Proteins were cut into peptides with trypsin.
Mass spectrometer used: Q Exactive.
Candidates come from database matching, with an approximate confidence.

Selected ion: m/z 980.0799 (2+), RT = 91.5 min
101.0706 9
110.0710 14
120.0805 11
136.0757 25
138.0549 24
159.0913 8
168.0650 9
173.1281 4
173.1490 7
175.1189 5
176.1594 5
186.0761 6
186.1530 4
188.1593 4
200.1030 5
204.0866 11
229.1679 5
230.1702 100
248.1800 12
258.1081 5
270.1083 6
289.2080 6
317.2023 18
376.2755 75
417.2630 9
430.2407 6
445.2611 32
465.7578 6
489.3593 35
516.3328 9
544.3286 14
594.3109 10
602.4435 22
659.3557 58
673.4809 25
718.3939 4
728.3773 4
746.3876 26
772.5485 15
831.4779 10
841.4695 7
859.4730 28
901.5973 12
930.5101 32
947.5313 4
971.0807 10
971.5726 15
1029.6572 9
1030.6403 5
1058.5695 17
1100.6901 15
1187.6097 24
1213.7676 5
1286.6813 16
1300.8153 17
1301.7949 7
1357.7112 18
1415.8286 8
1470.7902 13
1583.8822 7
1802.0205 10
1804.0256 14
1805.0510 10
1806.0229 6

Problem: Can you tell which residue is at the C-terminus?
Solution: It is lysine (K).

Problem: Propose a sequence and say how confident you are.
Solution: (tmt)-SQVDSLAQEVALLK(tmt)
Conf.: very high, 99%
Also possible: n/a

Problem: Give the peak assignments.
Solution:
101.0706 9 immonium Q
110.0710 14 ?
120.0805 11 ?
136.0757 25 ?
138.0549 24 ?
159.0913 8 ?
168.0650 9 ?
173.1281 4 ?
173.1490 7 ?
175.1189 5 ?
176.1594 5 ?
186.0761 6 ?
186.1530 4 ?
188.1593 4 ?
200.1030 5 int AQ
204.0866 11 ?
229.1679 5 ?
230.1702 100 whole tag
248.1800 12 ?
258.1081 5 int QE
270.1083 6 ?
289.2080 6 a1
317.2023 18 b1
376.2755 75 y1
417.2630 9 a2
430.2407 6 ?
445.2611 32 b2
465.7578 6 ?
489.3593 35 y2
516.3328 9 a3
544.3286 14 b3
594.3109 10 ?
602.4435 22 y3
659.3557 58 b4
673.4809 25 y4
718.3939 4 a5
728.3773 4 b5-H2O
746.3876 26 b5
772.5485 15 y5
831.4779 10 a6
841.4695 7 ?
859.4730 28 b6
901.5973 12 y6
930.5101 32 b7
947.5313 4 ?
971.0807 10 precursor-H2O^2+
971.5726 15 precursor-NH3^2+
1029.6572 9 y7
1030.6403 5 ?
1058.5695 17 b8
1100.6901 15 y8
1187.6097 24 b9
1213.7676 5 y9
1286.6813 16 b10
1300.8153 17 ?
1301.7949 7 ?
1357.7112 18 b11
1415.8286 8 y11
1470.7902 13 b12
1583.8822 7 b13
1802.0205 10 ?
1804.0256 14 ?
1805.0510 10 ?
1806.0229 6 ?